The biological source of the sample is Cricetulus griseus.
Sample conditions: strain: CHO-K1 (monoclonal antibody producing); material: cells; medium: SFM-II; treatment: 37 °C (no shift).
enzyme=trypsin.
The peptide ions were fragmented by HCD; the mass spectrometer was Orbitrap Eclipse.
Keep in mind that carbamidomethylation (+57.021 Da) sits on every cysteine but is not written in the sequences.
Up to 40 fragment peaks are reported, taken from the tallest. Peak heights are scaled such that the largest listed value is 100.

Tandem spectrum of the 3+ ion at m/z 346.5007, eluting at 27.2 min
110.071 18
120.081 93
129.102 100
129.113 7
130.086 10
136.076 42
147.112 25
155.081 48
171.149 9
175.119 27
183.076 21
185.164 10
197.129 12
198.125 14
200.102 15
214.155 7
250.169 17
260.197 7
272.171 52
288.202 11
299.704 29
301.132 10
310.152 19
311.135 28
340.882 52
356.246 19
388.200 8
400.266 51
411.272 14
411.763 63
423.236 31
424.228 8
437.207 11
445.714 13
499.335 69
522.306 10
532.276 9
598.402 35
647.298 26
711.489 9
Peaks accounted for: 175.119 = y1 +R | 288.202 = y2 +I | 532.276 = y4 +DE | 647.298 = y5 +D | 388.200 = y6(2+) +K | 445.714 = y7(2+) +D | 120.081 = Imm-F | 129.113 = Imm-R
Rank 1: FDKDDEIR, 0.99
Modified residues: none; Matched intensity: 18%; Bond coverage: 6 of 7; Residues the ladder does not order: D5-E6
Another precursor seems to contribute: QAQIVVKPR (3+), giving 200.102 = b2 | 272.171 = y2 | 400.266 = y3 | 499.335 = y4 | 598.402 = y5 | 711.489 = y6